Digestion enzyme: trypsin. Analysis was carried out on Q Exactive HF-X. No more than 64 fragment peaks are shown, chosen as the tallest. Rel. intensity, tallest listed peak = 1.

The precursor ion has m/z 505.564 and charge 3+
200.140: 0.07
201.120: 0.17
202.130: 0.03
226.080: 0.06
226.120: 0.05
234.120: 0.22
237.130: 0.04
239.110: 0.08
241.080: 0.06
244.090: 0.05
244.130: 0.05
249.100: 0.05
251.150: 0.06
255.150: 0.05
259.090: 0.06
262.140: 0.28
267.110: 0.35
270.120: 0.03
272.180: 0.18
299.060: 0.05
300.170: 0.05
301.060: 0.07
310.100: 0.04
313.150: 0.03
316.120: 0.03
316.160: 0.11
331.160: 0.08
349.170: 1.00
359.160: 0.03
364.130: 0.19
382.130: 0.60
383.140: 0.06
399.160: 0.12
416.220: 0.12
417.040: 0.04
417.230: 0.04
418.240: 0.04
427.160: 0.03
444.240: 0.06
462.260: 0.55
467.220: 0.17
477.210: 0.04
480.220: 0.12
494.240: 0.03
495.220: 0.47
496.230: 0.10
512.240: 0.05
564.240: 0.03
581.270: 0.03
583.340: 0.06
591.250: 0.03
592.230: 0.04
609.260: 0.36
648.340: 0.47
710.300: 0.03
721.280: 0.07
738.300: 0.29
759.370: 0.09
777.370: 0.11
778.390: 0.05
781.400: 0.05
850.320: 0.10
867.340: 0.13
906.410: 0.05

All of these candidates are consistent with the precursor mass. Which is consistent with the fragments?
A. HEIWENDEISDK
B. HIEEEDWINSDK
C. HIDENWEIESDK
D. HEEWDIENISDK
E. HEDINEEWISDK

Candidate E, HEDINEEWISDK. Matched b and y fragment ions: 4 for A, 3 for B, 6 for C, 4 for D and 12 for E.

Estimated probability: 0.99
Marked peaks: y3 = 349.170 | b3 = 382.130 | y4 = 462.260 | b4 = 495.220 | y5 = 648.340 | b5 = 609.260 | b2 = 267.110 | b6 = 738.300 | y2 = 262.140 | b3-H2O = 364.130 | a4 = 467.220 | b7 = 867.340 | y5-NH3++ = 316.160 | y6 = 777.370 | b7-NH3 = 850.320 | y6-H2O = 759.370 | a2 = 239.110 | y3-H2O = 331.160 | b6-NH3 = 721.280 | internal EE-H2O = 241.080 | internal EE = 259.090 | y4-H2O = 444.240 | internal NE-H2O = 226.080 | internal WI = 300.170 | b2-H2O = 249.100 | y7 = 906.410 | internal NE = 244.090 | y2-H2O = 244.130 | b5-NH3 = 592.230 | b4-H2O = 477.210 | b5-H2O = 591.250